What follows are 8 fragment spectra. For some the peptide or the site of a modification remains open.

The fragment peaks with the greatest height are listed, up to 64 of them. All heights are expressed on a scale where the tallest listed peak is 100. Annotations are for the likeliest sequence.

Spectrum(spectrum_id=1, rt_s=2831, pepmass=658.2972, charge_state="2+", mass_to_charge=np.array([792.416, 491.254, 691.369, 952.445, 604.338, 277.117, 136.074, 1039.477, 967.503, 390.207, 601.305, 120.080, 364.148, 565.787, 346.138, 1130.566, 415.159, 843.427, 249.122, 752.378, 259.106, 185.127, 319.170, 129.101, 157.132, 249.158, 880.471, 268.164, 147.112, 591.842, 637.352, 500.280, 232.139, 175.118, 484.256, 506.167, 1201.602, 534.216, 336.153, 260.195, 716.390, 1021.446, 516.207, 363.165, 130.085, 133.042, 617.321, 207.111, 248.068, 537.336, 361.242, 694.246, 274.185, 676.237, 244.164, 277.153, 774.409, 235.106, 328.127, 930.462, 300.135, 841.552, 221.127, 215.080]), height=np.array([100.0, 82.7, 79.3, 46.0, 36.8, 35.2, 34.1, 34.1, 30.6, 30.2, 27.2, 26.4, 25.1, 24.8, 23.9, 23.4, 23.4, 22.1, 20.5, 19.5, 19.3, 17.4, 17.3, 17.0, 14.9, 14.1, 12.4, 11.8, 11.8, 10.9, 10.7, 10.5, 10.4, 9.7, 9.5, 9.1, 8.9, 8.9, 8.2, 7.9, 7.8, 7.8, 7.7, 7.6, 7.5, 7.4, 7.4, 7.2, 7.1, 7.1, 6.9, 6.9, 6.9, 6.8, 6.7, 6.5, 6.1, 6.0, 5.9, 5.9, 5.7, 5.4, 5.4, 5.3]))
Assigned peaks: imm F at 120.080, imm C(cam) at 133.042, y_1 at 175.118, internal FS-28 at 207.111, y_2 at 232.139, internal FS at 235.106, internal SC(cam) at 248.068, a_2 at 249.122, b_2-18 at 259.106, b_2 at 277.117, y_3 at 319.170, a_3 at 336.153, b_3-18 at 346.138, b_3 at 364.148, y_4 at 390.207, y_5 at 491.254, b_4-18 at 506.167, y_6 at 604.338, y_7 at 691.369, b_6-18 at 694.246, y_8-18 at 774.409, y_8 at 792.416, y_9 at 952.445, y_10 at 1039.477
Leading candidate: (fo)-TFSC(cam)TSITASGR
How sure: fair
Alternatives: T(fo)FSC(cam)TSITASGR, speculative
The site of the modification is ambiguous.
From protein: Resistin-like gamma (Retnlg, Q8K426)

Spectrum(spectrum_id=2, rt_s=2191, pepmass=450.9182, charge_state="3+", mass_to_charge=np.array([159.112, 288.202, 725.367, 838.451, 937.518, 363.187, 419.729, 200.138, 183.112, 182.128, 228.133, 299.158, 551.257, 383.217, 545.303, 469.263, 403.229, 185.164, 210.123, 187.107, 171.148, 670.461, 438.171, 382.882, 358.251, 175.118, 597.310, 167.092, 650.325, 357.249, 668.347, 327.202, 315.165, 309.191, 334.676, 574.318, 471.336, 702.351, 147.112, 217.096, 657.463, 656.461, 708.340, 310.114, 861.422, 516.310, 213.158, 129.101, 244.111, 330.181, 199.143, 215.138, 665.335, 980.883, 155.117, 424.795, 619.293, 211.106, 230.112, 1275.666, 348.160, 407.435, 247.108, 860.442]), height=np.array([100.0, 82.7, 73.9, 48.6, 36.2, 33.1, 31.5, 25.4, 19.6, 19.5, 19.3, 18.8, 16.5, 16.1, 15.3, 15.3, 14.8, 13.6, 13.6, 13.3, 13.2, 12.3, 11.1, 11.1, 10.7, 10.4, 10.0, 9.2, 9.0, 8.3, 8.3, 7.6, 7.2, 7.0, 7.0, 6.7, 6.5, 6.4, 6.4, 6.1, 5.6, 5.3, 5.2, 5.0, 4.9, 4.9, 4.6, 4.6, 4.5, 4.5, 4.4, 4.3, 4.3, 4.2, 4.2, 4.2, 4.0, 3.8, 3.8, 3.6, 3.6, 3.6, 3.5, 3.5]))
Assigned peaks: a_2 at 159.112, internal VV-28 at 171.148, y_1 at 175.118, internal VL-28 at 185.164, b_2 at 187.107, internal VV at 199.143, internal VQ-28 at 200.138, internal VL at 213.158, internal VQ at 228.133, y_2 at 288.202, y_4(2+) at 299.158, internal H(cam)D at 310.114, b_3 at 315.165, internal VQV at 327.202, y_5(2+) at 334.676, y_6(2+) at 363.187, y_3 at 403.229, y_7(2+) at 419.729, internal GAH(cam)D at 438.171, y_8(2+) at 469.263, y_10-17(2+) at 574.318, y_4 at 597.310, y_5 at 668.347, y_6-17 at 708.340, y_6 at 725.367, y_7 at 838.451, y_8 at 937.518
Leading candidate: SVQVVLGAH(cam)DLR
How sure: good

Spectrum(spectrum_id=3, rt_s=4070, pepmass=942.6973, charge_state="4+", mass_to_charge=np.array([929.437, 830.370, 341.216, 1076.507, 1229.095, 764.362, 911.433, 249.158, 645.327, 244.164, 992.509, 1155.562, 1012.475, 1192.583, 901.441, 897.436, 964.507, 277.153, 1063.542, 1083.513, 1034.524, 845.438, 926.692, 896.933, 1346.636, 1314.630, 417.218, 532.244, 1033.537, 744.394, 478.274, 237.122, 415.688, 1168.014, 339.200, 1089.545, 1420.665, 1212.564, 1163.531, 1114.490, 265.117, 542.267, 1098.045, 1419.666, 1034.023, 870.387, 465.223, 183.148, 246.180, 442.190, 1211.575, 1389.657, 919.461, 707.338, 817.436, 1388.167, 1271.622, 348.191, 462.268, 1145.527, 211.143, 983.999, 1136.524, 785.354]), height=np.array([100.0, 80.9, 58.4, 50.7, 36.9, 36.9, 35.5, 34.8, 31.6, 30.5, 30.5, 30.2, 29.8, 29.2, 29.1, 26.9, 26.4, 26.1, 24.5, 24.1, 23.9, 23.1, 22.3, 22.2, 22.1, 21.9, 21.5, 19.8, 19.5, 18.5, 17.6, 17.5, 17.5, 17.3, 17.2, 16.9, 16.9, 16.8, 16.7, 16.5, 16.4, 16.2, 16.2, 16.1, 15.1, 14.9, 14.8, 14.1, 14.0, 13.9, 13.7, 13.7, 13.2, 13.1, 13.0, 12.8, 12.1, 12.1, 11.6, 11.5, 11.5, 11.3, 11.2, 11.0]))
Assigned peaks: internal FTV at 348.191, b_9(2+) at 415.688, y_3 at 417.218, b_10(2+) at 465.223, y_4 at 532.244, b_6 at 542.267, y_5 at 645.327, y_6 at 744.394, b_9 at 830.370, y_7 at 845.438, a_10 at 901.441, b_10-18 at 911.433, y_15(2+) at 919.461, b_10 at 929.437, y_8 at 992.509, y_17(2+) at 1034.023, y_17(2+)+i at 1034.524, y_9 at 1063.542, b_11 at 1076.507, y_18-17(2+) at 1089.545, y_18(2+) at 1098.045, b_12-18 at 1145.527, y_19(2+) at 1155.562, b_12 at 1163.531, y_10 at 1192.583, y_20(2+) at 1229.095, y_23(2+) at 1419.666
Leading candidate: RAGAEGSSNVFSM(ox)FDQTQIQEFKEAFTVIDQNR isolated at M+1
How sure: firm
From protein: Myosin regulatory light chain 11 (Myl11, P97457)

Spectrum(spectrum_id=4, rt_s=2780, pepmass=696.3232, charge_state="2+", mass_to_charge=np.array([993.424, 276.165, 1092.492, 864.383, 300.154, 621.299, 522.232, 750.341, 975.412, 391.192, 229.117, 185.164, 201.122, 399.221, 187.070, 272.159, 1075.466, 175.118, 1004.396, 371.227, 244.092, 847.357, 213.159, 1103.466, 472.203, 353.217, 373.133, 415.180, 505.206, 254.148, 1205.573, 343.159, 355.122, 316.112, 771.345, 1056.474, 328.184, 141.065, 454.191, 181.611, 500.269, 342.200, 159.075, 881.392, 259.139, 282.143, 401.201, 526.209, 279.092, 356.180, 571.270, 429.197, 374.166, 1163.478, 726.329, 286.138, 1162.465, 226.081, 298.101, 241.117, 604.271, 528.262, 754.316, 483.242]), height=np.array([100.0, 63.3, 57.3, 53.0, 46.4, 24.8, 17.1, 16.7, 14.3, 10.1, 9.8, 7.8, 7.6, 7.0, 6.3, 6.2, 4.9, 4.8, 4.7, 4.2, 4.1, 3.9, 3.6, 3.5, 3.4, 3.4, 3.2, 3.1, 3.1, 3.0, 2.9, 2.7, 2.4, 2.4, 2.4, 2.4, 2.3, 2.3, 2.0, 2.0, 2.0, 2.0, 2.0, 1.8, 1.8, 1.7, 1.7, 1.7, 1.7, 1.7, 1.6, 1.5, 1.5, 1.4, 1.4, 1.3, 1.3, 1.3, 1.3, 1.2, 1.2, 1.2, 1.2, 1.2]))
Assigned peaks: a_2 at 159.075, y_1 at 175.118, internal IV-28 at 185.164, b_2 at 187.070, internal DI-28 at 201.122, internal IV at 213.159, internal EN-18 at 226.081, internal DI at 229.117, internal EN at 244.092, y_2-17 at 259.139, a_3 at 272.159, y_2 at 276.165, b_3-18 at 282.143, b_3 at 300.154, internal DIV at 328.184, internal IVE at 342.200, internal VEN at 343.159, internal ENQ(deam)-18 at 355.122, a_4 at 371.227, internal ENQ(deam) at 373.133, y_3-17 at 374.166, y_3 at 391.192, b_4 at 399.221, internal VENQ(deam) at 472.203, a_5 at 500.269, y_4-17 at 505.206, y_4 at 522.232, b_5 at 528.262, y_5-17 at 604.271, y_5 at 621.299, y_6 at 750.341, b_7-17 at 754.316, b_7 at 771.345, y_7-17 at 847.357, y_7 at 864.383, y_8-18 at 975.412, y_8 at 993.424, y_9-17 at 1075.466, y_9 at 1092.492, y_10 at 1205.573
Leading candidate: ADIVENQ(deam)VMDTR
How sure: firm
From protein: Glutathione S-transferase Mu 1 (Gstm1, P10649)

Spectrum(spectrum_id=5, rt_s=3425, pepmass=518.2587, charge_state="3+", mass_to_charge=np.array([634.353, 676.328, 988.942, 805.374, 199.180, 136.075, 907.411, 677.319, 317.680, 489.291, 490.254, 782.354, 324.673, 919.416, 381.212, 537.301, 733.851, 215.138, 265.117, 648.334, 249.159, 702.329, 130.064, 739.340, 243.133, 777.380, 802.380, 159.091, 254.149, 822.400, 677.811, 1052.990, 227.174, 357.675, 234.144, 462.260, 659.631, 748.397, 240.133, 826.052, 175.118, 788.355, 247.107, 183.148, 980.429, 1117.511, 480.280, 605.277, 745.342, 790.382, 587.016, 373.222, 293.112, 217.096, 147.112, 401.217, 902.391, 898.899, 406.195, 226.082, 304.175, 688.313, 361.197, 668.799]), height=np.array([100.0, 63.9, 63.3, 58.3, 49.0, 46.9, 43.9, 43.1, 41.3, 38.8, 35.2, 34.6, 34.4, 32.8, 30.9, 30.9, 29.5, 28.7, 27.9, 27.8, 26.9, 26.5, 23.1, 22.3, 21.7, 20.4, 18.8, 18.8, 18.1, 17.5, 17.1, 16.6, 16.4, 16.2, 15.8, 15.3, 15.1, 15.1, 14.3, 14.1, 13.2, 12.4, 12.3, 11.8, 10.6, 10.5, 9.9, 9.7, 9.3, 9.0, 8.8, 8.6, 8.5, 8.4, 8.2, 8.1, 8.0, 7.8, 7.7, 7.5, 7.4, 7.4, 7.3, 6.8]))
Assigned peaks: y_1 at 147.112, imm W at 159.091, y_2 at 234.144, internal PGV at 254.149, b_2 at 304.175, y_6(2+) at 317.680, y_3 at 381.212, internal PGVF at 401.217, a_3 at 462.260, y_4 at 480.280, b_3 at 490.254, y_5 at 537.301, y_6 at 634.353, a_4 at 648.334, b_4 at 676.328, y_7 at 748.397, a_5 at 777.380, b_5-17 at 788.355, b_5 at 805.374, b_6-17 at 902.391, b_6 at 919.416
Leading candidate: RFWWENPGVFSK
How sure: firm
From protein: Myeloperoxidase (Mpo, P11247)
Peptide ends: one end was not made by the enzyme

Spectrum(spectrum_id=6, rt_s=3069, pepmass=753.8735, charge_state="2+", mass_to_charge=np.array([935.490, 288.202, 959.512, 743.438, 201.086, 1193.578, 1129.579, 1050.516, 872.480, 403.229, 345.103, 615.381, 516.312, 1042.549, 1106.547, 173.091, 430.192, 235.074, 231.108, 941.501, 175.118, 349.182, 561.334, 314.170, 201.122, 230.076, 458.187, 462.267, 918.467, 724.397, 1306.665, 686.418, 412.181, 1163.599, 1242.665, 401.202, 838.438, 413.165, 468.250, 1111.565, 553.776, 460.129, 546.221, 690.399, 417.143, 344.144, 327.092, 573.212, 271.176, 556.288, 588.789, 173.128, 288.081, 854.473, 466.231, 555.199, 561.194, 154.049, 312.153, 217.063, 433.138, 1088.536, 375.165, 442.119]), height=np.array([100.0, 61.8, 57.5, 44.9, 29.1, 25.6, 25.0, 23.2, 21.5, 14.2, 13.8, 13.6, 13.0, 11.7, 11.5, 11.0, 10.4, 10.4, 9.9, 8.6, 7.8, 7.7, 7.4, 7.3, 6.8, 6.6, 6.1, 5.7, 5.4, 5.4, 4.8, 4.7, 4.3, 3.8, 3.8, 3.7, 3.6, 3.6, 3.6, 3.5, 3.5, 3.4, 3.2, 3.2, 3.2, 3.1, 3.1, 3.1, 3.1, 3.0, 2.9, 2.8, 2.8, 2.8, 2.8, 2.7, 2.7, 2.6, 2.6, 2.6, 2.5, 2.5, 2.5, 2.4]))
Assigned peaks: a_2 at 173.091, internal IS-28 at 173.128, y_1 at 175.118, b_2 at 201.086, internal IS at 201.122, internal SM(ox)-18 at 217.063, internal SM(ox) at 235.074, y_2-17 at 271.176, y_2 at 288.202, b_3 at 314.170, b_4 at 401.202, y_3 at 403.229, y_4 at 516.312, y_10(2+) at 553.776, y_5 at 615.381, y_6 at 686.418, y_7 at 743.438, y_8-18 at 854.473, y_8 at 872.480, y_9-18 at 941.501, y_9 at 959.512, y_10-64 at 1042.549, y_10-18 at 1088.536, y_10 at 1106.547, y_11-64 at 1129.579, y_11 at 1193.578, y_12-64 at 1242.665, y_12 at 1306.665
Leading candidate: AEISM(ox)SEGAVLDIR
How sure: fair

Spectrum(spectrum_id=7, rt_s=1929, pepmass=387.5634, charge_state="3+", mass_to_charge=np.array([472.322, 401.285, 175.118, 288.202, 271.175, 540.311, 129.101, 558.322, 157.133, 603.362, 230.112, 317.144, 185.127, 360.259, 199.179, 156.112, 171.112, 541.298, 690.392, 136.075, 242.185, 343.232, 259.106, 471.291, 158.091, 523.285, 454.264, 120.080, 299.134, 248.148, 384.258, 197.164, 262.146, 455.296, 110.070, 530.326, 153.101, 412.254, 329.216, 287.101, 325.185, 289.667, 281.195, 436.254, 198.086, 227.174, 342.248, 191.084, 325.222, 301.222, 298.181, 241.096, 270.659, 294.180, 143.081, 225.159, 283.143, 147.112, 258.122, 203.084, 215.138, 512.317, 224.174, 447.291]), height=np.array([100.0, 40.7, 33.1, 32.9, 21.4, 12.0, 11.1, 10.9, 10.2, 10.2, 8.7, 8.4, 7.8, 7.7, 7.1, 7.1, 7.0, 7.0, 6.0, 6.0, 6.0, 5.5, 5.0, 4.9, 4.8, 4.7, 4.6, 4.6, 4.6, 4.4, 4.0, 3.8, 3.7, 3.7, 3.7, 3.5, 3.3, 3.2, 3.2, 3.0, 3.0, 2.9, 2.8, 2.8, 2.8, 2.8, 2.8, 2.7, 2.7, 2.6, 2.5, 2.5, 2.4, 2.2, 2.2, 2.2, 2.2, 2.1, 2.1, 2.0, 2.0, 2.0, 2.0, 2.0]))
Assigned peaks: internal AI-28 at 157.133, y_1-17 at 158.091, y_1 at 175.118, internal AI at 185.127, internal II-28 at 199.179, internal MA at 203.084, internal LT at 215.138, b_2-18 at 224.174, b_2-17 at 225.159, internal II at 227.174, internal TQ at 230.112, b_2 at 242.185, b_5-18(2+) at 270.659, y_2-17 at 271.175, y_2 at 288.202, internal TQS-18 at 299.134, internal TQS at 317.144, b_3-18 at 325.222, b_3 at 343.232, y_3-17 at 384.258, y_3 at 401.285, b_4-17 at 454.264, y_4-17 at 455.296, b_4 at 471.291, y_4 at 472.322, a_5 at 530.326, b_5-18 at 540.311, b_5-17 at 541.298, b_5 at 558.322, y_5 at 603.362, y_6 at 690.392
Leading candidate: KLTQSMAIIR
How sure: firm
From protein: Glutathione S-transferase class-mu 26 kDa isozyme (P08515)
Peptide ends: one end was not made by the enzyme

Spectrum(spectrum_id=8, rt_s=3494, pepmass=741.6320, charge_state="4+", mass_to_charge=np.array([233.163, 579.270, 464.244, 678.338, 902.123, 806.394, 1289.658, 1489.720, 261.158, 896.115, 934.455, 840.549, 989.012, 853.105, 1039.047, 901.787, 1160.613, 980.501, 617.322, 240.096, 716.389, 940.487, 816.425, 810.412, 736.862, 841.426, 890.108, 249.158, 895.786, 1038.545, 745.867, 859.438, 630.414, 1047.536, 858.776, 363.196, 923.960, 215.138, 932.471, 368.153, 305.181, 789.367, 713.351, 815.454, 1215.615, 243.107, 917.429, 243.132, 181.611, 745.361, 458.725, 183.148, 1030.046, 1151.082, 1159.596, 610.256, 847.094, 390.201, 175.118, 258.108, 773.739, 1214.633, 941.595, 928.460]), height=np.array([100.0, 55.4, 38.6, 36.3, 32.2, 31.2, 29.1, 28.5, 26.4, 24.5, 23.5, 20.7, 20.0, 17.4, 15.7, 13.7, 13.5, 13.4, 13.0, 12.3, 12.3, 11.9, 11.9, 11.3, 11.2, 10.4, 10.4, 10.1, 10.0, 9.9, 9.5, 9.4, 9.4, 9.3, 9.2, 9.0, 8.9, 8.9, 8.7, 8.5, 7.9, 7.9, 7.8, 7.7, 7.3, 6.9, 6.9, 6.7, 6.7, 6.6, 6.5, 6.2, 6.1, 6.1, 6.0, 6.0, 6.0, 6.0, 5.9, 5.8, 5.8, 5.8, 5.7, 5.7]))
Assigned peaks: y_1 at 175.118, a_2 at 233.163, b_2 at 261.158, y_3 at 363.196, b_3 at 390.201, y_8-17(2+) at 458.725, y_4 at 464.244, y_12-17(2+) at 745.361, y_12-17(2+)+i at 745.867, y_21(3+) at 858.776, y_14-18(2+) at 859.438, y_22(3+) at 901.787, y_22(3+)+i at 902.123, y_15-17(2+) at 923.960, y_15(2+) at 932.471, y_16-17(2+) at 980.501, y_16(2+) at 989.012, y_17-17(2+) at 1030.046, y_17(2+) at 1038.545, y_17(2+)+i at 1039.047, y_19-17(2+) at 1151.082, y_19(2+) at 1159.596, y_20-18(2+) at 1214.633, y_12-17 at 1489.720
Leading candidate: FLEQQNQVLQTKW(diox)ELLQQVNTSTR
How sure: speculative

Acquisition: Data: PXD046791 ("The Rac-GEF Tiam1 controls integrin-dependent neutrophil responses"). The specimen is from Mus musculus. GST-Rac1-G15A pull-down on glutathione beads from fMLP-treated neutrophils; short SDS-PAGE, in-gel trypsin digestion, high-pH reversed-phase fractionation into four fractions (Oasis HLB tips); nanoLC-MS/MS on Orbitrap with FAIMS-Pro. Sample conditions: material: neutrophils; treatment: fMLP; bait GST-Rac1-G15A; extract: GST-Rac1-G15A pull-down, high-pH reversed-phase fractions. Protein cleavage by trypsin. The peptide ions were fragmented by HCD; the mass spectrometer was Orbitrap Fusion Lumos.